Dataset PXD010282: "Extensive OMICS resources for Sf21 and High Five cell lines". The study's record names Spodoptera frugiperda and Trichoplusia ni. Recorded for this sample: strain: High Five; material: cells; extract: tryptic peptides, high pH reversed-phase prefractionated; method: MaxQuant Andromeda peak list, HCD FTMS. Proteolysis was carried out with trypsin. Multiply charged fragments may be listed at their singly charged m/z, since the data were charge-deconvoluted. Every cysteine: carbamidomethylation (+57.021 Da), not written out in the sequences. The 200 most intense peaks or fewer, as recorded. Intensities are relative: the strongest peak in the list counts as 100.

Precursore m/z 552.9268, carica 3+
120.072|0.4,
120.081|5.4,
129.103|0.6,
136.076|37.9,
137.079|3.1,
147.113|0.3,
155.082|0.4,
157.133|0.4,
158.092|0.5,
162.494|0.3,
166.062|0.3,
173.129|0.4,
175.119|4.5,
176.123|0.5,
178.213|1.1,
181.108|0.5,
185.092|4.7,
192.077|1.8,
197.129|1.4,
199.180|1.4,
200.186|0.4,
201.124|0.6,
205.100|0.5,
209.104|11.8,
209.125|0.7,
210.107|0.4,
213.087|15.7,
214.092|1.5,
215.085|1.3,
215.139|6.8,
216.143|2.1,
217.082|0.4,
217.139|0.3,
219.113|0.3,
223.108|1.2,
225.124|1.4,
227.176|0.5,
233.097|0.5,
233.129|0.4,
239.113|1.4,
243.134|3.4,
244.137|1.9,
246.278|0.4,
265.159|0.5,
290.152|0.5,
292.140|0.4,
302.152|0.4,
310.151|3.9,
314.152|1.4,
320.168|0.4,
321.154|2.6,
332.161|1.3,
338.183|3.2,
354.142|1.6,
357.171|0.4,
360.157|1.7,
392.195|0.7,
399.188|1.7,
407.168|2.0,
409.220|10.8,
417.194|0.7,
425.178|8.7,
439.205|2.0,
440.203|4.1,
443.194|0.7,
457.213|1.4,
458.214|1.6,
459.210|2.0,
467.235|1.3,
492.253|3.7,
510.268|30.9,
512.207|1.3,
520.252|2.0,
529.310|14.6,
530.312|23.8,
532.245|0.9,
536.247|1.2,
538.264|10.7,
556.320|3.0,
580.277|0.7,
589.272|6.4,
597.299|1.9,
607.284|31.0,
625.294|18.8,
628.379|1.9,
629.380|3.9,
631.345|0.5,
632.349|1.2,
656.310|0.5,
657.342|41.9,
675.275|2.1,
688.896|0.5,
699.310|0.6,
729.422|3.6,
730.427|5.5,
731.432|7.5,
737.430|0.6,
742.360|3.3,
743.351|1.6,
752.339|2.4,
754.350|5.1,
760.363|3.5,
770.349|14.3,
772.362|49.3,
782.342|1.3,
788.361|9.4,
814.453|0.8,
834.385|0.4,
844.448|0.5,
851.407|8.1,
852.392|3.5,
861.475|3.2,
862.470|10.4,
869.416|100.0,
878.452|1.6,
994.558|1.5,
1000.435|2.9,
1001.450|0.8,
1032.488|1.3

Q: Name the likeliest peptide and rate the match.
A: AHTDISYPDFTAYR [0.99]

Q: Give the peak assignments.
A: 175.119 y1+; 338.183 y2+; 409.220 y3+; 510.268 y4+; 657.342 y5+; 772.362 y6+; 869.416 y7+; 1032.488 y8+; 209.104 b2+; 310.151 b3+; 425.178 b4+; 538.264 b5+; 625.294 b6+; 788.361 b7+; 1000.435 b9+; 158.092 y1-NH3+; 321.154 y2-NH3+; 392.195 y3-NH3+; 492.253 y4-H2O+; 320.168 y5-H2O++; 754.350 y6-H2O+; 851.407 y7-H2O+; 852.392 y7-NH3+; 292.140 b3-H2O+; 407.168 b4-H2O+; 520.252 b5-H2O+; 607.284 b6-H2O+; 770.349 b7-H2O+; 181.108 a2+; 597.299 a6+; 760.363 a7+; 173.129 internal IS-CO; 185.092 internal PD-CO; 201.124 internal IS; 213.087 internal PD; 217.082 internal TD; 239.113 internal HT; 354.142 internal HTD; 360.157 internal PDF; 120.081 F immonium; 136.076 Y immonium; 137.079 Y immonium 13C; 176.123 y1+ 13C; 210.107 b2+ 13C; 214.092 internal PD 13C

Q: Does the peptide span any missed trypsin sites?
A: Missed cleavages: none.

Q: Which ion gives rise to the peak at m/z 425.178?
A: m/z 425.178 = b4+; the first 4 residues (AHTD), charge 1+.

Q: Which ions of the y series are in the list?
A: y1, y2, y3, y4, y5, y6, y7 and y8.

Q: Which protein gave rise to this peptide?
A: Cytochrome b-c1 complex subunit Rieske, mitochondrial (LOC113493136, A0A7E5VEM5, Trichoplusia ni), residues 76 to 89.